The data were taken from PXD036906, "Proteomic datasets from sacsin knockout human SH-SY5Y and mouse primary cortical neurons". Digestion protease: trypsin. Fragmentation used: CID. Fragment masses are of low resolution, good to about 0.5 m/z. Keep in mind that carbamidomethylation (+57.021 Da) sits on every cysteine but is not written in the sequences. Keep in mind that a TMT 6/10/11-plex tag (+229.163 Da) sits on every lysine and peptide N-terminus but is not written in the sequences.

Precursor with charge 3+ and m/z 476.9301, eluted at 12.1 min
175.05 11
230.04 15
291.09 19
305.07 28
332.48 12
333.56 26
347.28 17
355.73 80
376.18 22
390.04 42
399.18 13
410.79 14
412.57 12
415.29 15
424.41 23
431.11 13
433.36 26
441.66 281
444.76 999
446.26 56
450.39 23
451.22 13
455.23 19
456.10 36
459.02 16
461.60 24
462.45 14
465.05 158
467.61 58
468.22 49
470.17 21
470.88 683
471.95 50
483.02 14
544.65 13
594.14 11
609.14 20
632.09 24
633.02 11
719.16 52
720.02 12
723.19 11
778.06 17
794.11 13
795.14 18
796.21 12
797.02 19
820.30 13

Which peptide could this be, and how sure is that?
QNHTSSVSIAR
Confidence: high

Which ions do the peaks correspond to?
mz,ion
305.07,b3^2
355.73,b4^2
390.04,b5-H2O^2
470.17,y9-H2O^2
470.88,parent-H2O^3
632.09,y6
633.02,y6 isotope
719.16,y7
720.02,y7 isotope

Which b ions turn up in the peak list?
b3 and b4.

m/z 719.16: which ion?
It is y7 at m/z 719.16: the last 7 residues (SSVSIAR), charge 1+.

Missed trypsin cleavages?
No site was missed.